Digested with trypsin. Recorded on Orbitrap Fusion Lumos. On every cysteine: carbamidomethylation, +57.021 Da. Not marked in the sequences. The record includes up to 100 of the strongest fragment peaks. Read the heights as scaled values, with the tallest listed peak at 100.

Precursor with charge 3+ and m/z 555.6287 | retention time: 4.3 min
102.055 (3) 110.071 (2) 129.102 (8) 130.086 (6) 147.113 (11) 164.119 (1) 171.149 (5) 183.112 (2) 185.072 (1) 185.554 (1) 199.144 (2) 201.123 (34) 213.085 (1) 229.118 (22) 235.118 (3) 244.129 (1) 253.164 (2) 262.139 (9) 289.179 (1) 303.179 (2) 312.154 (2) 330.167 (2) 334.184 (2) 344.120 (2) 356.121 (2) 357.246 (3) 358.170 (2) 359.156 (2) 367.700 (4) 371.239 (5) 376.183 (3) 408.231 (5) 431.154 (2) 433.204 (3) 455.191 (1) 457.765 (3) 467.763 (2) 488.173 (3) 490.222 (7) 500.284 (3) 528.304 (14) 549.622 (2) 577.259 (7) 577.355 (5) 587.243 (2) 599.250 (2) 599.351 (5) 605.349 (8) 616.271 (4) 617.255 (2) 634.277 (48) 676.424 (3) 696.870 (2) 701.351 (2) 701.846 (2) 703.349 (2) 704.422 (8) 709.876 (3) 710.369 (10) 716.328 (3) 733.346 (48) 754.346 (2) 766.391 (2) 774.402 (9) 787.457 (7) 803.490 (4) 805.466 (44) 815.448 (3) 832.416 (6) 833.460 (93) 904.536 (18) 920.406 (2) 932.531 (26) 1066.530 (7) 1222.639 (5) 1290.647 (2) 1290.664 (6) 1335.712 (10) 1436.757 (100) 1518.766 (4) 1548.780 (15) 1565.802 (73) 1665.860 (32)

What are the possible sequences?
VETLRPHVVGSGGNDK (confidence 99%)

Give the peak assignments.
1436.76 y_14 | 833.46 b_7 | 1565.80 y_15 | 634.28 y_7 | 733.35 y_8 | 805.47 a_7 | 201.12 a_2 | 932.53 b_8 | 229.12 b_2 | 904.54 a_8 | 1548.78 y_15-NH3 | 147.11 y_1 | 1335.71 y_13 | 710.37 y_14-NH3++ | 774.40 y_15-H2O++ | 262.14 y_2 | 129.10 y_1-H2O | 490.22 y_5 | 1066.53 y_11 | 577.26 y_6 | 832.42 y_9 | 130.09 y_1-NH3 | 599.35 b_5 | 371.24 int(TLR) | 171.15 int(VV-CO) | 408.23 b_7-H2O++ | 1222.64 y_12 | 1518.77 b_15 | 616.27 y_7-H2O | 235.12 int(PH) | 709.88 y_14-H2O++ | 433.20 y_4 | 500.28 int(ETLR) | 102.06 E immonium | 457.77 b_8-H2O++ | 716.33 y_8-NH3 | 815.45 b_7-H2O | 376.18 y_3 | 344.12 int(GGND) | 110.07 H immonium | 330.17 b_3 | 549.62 precursor-H2O+++ | 358.17 y_3-H2O | 617.26 y_7-NH3 | 312.15 b_3-H2O | 359.16 y_3-NH3 | 199.14 int(VV) | 244.13 y_2-H2O

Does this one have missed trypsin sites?
There are none.